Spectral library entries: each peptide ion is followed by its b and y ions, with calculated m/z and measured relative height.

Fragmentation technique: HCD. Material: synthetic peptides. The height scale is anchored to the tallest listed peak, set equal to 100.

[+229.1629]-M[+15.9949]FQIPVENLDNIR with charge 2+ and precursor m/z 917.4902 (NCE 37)
m/z: 175.1190 Int.: 27 = y1
m/z: 288.2030 Int.: 7 = y2
m/z: 377.2056 Int.: 13 = b1
m/z: 402.2459 Int.: 74 = y3
m/z: 517.2729 Int.: 7 = y4
m/z: 524.2740 Int.: 4 = b2
m/z: 630.3569 Int.: 5 = y5
m/z: 652.3326 Int.: 23 = b3
m/z: 744.3999 Int.: 23 = y6
m/z: 765.4167 Int.: 18 = b4
m/z: 873.4424 Int.: 6 = y7
m/z: 961.5378 Int.: 3 = b6
m/z: 972.5109 Int.: 5 = y8
m/z: 1069.5636 Int.: 100 = y9
m/z: 1090.5804 Int.: 2 = b7
m/z: 1182.6477 Int.: 20 = y10
m/z: 1204.6234 Int.: 1 = b8
m/z: 1310.7063 Int.: 12 = y11
m/z: 1457.7747 Int.: 20 = y12

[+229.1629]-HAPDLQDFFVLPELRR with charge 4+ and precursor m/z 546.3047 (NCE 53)
m/z: 175.1190 Int.: 47 = y1
m/z: 184.1182 Int.: 9 = b1++
m/z: 219.6367 Int.: 4 = b2++
m/z: 222.6557 Int.: 6 = y3++
m/z: 325.6766 Int.: 33 = b4++
m/z: 331.2201 Int.: 1 = y2
m/z: 335.7034 Int.: 17 = y5++
m/z: 367.2291 Int.: 100 = b1
m/z: 382.2186 Int.: 3 = b5++
m/z: 392.2454 Int.: 6 = y6++
m/z: 438.2662 Int.: 69 = b2
m/z: 441.7796 Int.: 2 = y7++
m/z: 444.3041 Int.: 4 = y3
m/z: 503.7614 Int.: 2 = b7++
m/z: 515.3138 Int.: 5 = y8++
m/z: 573.3467 Int.: 1 = y4
m/z: 650.3459 Int.: 26 = b4
m/z: 670.3995 Int.: 8 = y5
m/z: 763.4300 Int.: 2 = b5
m/z: 783.4835 Int.: 2 = y6

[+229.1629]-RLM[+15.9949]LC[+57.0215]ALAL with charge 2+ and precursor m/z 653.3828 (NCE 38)
m/z: 132.1019 Int.: 40 = y1
m/z: 203.1390 Int.: 55 = y2
m/z: 316.2231 Int.: 3 = y3
m/z: 380.2411 Int.: 8 = b4++
m/z: 386.2713 Int.: 9 = b1
m/z: 460.2564 Int.: 66 = b5++
m/z: 495.7749 Int.: 100 = b6++
m/z: 499.3554 Int.: 2 = b2
m/z: 552.3170 Int.: 72 = b7++
m/z: 587.8355 Int.: 25 = b8++
m/z: 646.3908 Int.: 5 = b3
m/z: 759.4749 Int.: 2 = b4
m/z: 919.5055 Int.: 3 = b5
m/z: 920.4944 Int.: 2 = y8
m/z: 990.5426 Int.: 17 = b6
m/z: 1103.6267 Int.: 6 = b7
m/z: 1174.6638 Int.: 2 = b8

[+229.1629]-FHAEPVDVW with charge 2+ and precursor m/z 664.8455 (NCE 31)
m/z: 205.0972 Int.: 14 = y1
m/z: 304.1656 Int.: 5 = y2
m/z: 357.6923 Int.: 20 = b4++
m/z: 377.2386 Int.: 4 = b1
m/z: 406.2186 Int.: 28 = b5++
m/z: 455.7528 Int.: 6 = b6++
m/z: 513.2663 Int.: 100 = b7++
m/z: 514.2975 Int.: 13 = b2
m/z: 562.8005 Int.: 3 = b8++
m/z: 585.3347 Int.: 15 = b3
m/z: 615.3137 Int.: 3 = y5
m/z: 714.3773 Int.: 87 = b4
m/z: 811.4300 Int.: 3 = b5
m/z: 910.4984 Int.: 7 = b6
m/z: 1025.5254 Int.: 31 = b7
m/z: 1124.5938 Int.: 5 = b8

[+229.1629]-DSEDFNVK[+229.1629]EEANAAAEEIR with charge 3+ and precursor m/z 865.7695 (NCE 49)
m/z: 175.1190 Int.: 71 = y1
m/z: 288.2030 Int.: 50 = y2
m/z: 345.1971 Int.: 46 = b1
m/z: 417.2456 Int.: 10 = y3
m/z: 432.2292 Int.: 17 = b2
m/z: 546.2882 Int.: 3 = y4
m/z: 561.2718 Int.: 23 = b3
m/z: 617.3253 Int.: 5 = y5
m/z: 676.2987 Int.: 100 = b4
m/z: 688.3624 Int.: 5 = y6
m/z: 697.3718 Int.: 4 = b8++
m/z: 759.3995 Int.: 4 = y7
m/z: 761.8931 Int.: 2 = b9++
m/z: 823.3671 Int.: 17 = b5
m/z: 826.4144 Int.: 3 = b10++
m/z: 861.9330 Int.: 1 = b11++
m/z: 873.4424 Int.: 3 = y8
m/z: 918.9544 Int.: 2 = b12++
m/z: 937.4100 Int.: 29 = b6
m/z: 944.4796 Int.: 7 = y9
m/z: 1036.4785 Int.: 8 = b7
m/z: 1073.5222 Int.: 3 = y10
m/z: 1202.5648 Int.: 2 = y11

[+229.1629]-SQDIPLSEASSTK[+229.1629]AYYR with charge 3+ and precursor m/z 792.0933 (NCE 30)
m/z: 175.1190 Int.: 24 = y1
m/z: 317.2022 Int.: 10 = b1
m/z: 338.1823 Int.: 4 = y2
m/z: 445.2608 Int.: 6 = b2
m/z: 465.2740 Int.: 2 = y5++
m/z: 501.2456 Int.: 5 = y3
m/z: 515.7978 Int.: 3 = y6++
m/z: 560.2878 Int.: 100 = b3
m/z: 572.2827 Int.: 6 = y4
m/z: 602.8298 Int.: 7 = y8++
m/z: 638.3484 Int.: 34 = y9++
m/z: 673.3718 Int.: 74 = b4
m/z: 702.8697 Int.: 6 = y10++
m/z: 746.3857 Int.: 9 = y11++
m/z: 802.9277 Int.: 2 = y12++
m/z: 851.4541 Int.: 59 = y13++
m/z: 883.5087 Int.: 10 = b6
m/z: 901.9987 Int.: 11 = b13++
m/z: 907.9962 Int.: 72 = y14++
m/z: 929.5406 Int.: 3 = y5
m/z: 937.5172 Int.: 11 = b14++
m/z: 965.5096 Int.: 7 = y15++
m/z: 970.5406 Int.: 4 = b7
m/z: 1019.0489 Int.: 12 = b15++
m/z: 1029.5389 Int.: 9 = y16++
m/z: 1099.5833 Int.: 14 = b8
m/z: 1100.5806 Int.: 32 = b16++
m/z: 1117.6204 Int.: 7 = y7
m/z: 1170.6204 Int.: 3 = b9
m/z: 1204.6523 Int.: 10 = y8
m/z: 1275.6895 Int.: 6 = y9
m/z: 1404.7321 Int.: 3 = y10
m/z: 1491.7640 Int.: 6 = y11
m/z: 1701.9009 Int.: 8 = y13

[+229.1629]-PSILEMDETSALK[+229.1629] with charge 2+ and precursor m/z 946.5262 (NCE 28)
m/z: 376.2757 Int.: 100 = y1
m/z: 414.2550 Int.: 27 = b2
m/z: 489.3598 Int.: 36 = y2
m/z: 527.3391 Int.: 69 = b3
m/z: 560.3969 Int.: 16 = y3
m/z: 640.4232 Int.: 48 = b4
m/z: 647.4290 Int.: 20 = y4
m/z: 748.4766 Int.: 35 = y5
m/z: 769.4657 Int.: 57 = b5
m/z: 877.5192 Int.: 76 = y6
m/z: 900.5062 Int.: 25 = b6
m/z: 992.5461 Int.: 27 = y7
m/z: 1015.5331 Int.: 56 = b7
m/z: 1123.5867 Int.: 25 = y8
m/z: 1144.5757 Int.: 14 = b8
m/z: 1252.6293 Int.: 24 = y9
m/z: 1365.7133 Int.: 24 = y10
m/z: 1403.6925 Int.: 9 = b11

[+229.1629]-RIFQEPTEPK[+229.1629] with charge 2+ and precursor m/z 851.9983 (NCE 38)
m/z: 376.2757 Int.: 16 = y1
m/z: 386.2713 Int.: 17 = b1
m/z: 452.2661 Int.: 3 = b5++
m/z: 473.3285 Int.: 100 = y2
m/z: 499.3554 Int.: 3 = b2
m/z: 500.7925 Int.: 2 = b6++
m/z: 602.3711 Int.: 7 = y3
m/z: 615.8376 Int.: 5 = b8++
m/z: 646.4238 Int.: 4 = b3
m/z: 703.4188 Int.: 4 = y4
m/z: 774.4824 Int.: 8 = b4
m/z: 800.4716 Int.: 35 = y5
m/z: 903.5250 Int.: 28 = b5
m/z: 929.5141 Int.: 5 = y6
m/z: 1057.5728 Int.: 4 = y7
m/z: 1101.6254 Int.: 3 = b7
m/z: 1204.6411 Int.: 3 = y8
m/z: 1230.6680 Int.: 27 = b8
m/z: 1317.7252 Int.: 4 = y9
m/z: 1327.7208 Int.: 2 = b9

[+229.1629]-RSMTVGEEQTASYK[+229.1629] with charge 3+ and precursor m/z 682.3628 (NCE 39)
m/z: 237.1553 Int.: 3 = b2++
m/z: 353.1994 Int.: 11 = b4++
m/z: 376.2757 Int.: 91 = y1
m/z: 386.2713 Int.: 8 = b1
m/z: 402.7336 Int.: 7 = b5++
m/z: 431.2443 Int.: 17 = b6++
m/z: 495.7656 Int.: 60 = b7++
m/z: 539.3391 Int.: 54 = y2
m/z: 560.2869 Int.: 64 = b8++
m/z: 604.3438 Int.: 5 = b3
m/z: 624.3162 Int.: 67 = b9++
m/z: 626.3711 Int.: 100 = y3
m/z: 674.8400 Int.: 26 = b10++
m/z: 697.4082 Int.: 67 = y4
m/z: 705.3915 Int.: 8 = b4
m/z: 710.3586 Int.: 9 = b11++
m/z: 753.8746 Int.: 5 = b12++
m/z: 798.4559 Int.: 40 = y5
m/z: 804.4599 Int.: 7 = b5
m/z: 861.4814 Int.: 11 = b6
m/z: 926.5145 Int.: 11 = y6
m/z: 990.5240 Int.: 18 = b7
m/z: 1055.5570 Int.: 5 = y7
m/z: 1119.5665 Int.: 14 = b8

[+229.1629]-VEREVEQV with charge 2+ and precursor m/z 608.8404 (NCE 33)
m/z: 118.0863 Int.: 5 = y1
m/z: 246.1448 Int.: 14 = y2
m/z: 329.2386 Int.: 12 = b1
m/z: 372.2161 Int.: 18 = b4++
m/z: 375.1874 Int.: 4 = y3
m/z: 421.7503 Int.: 10 = b5++
m/z: 458.2812 Int.: 13 = b2
m/z: 486.2716 Int.: 100 = b6++
m/z: 550.3009 Int.: 94 = b7++
m/z: 614.3823 Int.: 4 = b3
m/z: 743.4249 Int.: 2 = b4
m/z: 759.3995 Int.: 9 = y6
m/z: 842.4933 Int.: 3 = b5
m/z: 888.4421 Int.: 9 = y7
m/z: 971.5359 Int.: 10 = b6
m/z: 1099.5945 Int.: 2 = b7

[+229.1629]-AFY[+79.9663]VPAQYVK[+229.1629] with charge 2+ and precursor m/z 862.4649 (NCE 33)
m/z: 301.2073 Int.: 54 = b1
m/z: 376.2757 Int.: 74 = y1
m/z: 448.2757 Int.: 30 = b2
m/z: 467.7816 Int.: 3 = y6++
m/z: 475.3441 Int.: 29 = y2
m/z: 517.3158 Int.: 1 = y7++
m/z: 638.4075 Int.: 30 = y3
m/z: 691.3054 Int.: 50 = b3
m/z: 766.4661 Int.: 16 = y4
m/z: 790.3738 Int.: 79 = b4
m/z: 837.5032 Int.: 7 = y5
m/z: 887.4266 Int.: 2 = b5
m/z: 934.5559 Int.: 100 = y6
m/z: 958.4637 Int.: 15 = b6
m/z: 1033.6244 Int.: 12 = y7
m/z: 1086.5222 Int.: 12 = b7
m/z: 1249.5856 Int.: 7 = b8
m/z: 1276.6541 Int.: 6 = y8
m/z: 1348.6541 Int.: 11 = b9
m/z: 1423.7224 Int.: 12 = y9

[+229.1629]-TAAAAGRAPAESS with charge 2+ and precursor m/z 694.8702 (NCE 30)
m/z: 193.0819 Int.: 5 = y2
m/z: 331.2179 Int.: 34 = b1
m/z: 402.2550 Int.: 22 = b2
m/z: 414.7481 Int.: 31 = b7++
m/z: 450.2667 Int.: 26 = b8++
m/z: 473.2921 Int.: 24 = b3
m/z: 490.2144 Int.: 22 = y5
m/z: 534.3116 Int.: 10 = b10++
m/z: 544.3292 Int.: 18 = b4
m/z: 561.2515 Int.: 9 = y6
m/z: 598.8329 Int.: 100 = b11++
m/z: 615.3663 Int.: 15 = b5
m/z: 642.3489 Int.: 50 = b12++
m/z: 672.3878 Int.: 6 = b6
m/z: 774.3741 Int.: 11 = y8
m/z: 828.4889 Int.: 5 = b7
m/z: 845.4112 Int.: 14 = y9
m/z: 916.4483 Int.: 21 = y10
m/z: 987.4854 Int.: 17 = y11
m/z: 1058.5225 Int.: 26 = y12
m/z: 1196.6584 Int.: 3 = b11

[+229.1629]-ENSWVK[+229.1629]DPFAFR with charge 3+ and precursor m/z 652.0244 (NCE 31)
m/z: 175.1190 Int.: 5 = y1
m/z: 359.2128 Int.: 2 = b1
m/z: 560.2878 Int.: 1 = b3
m/z: 601.8503 Int.: 3 = b6++
m/z: 637.3456 Int.: 60 = y5
m/z: 659.3638 Int.: 100 = b7++
m/z: 746.3671 Int.: 1 = b4
m/z: 781.4244 Int.: 4 = b9++
m/z: 798.4302 Int.: 2 = y11++
m/z: 816.9429 Int.: 6 = b10++
m/z: 845.4355 Int.: 1 = b5
m/z: 890.4772 Int.: 4 = b11++

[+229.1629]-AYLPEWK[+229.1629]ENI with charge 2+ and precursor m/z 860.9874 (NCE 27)
m/z: 301.2073 Int.: 31 = b1
m/z: 464.2707 Int.: 43 = b2
m/z: 572.8137 Int.: 6 = y7++
m/z: 577.3547 Int.: 100 = b3
m/z: 629.3557 Int.: 3 = y8++
m/z: 673.8973 Int.: 20 = b7++
m/z: 674.4075 Int.: 14 = b4
m/z: 710.8873 Int.: 2 = y9++
m/z: 732.4453 Int.: 9 = y4
m/z: 738.4186 Int.: 38 = b8++
m/z: 795.4401 Int.: 33 = b9++
m/z: 803.4501 Int.: 19 = b5
m/z: 918.5247 Int.: 16 = y5
m/z: 989.5294 Int.: 5 = b6
m/z: 1047.5673 Int.: 3 = y6
m/z: 1144.6200 Int.: 81 = y7
m/z: 1257.7041 Int.: 13 = y8
m/z: 1420.7673 Int.: 13 = y9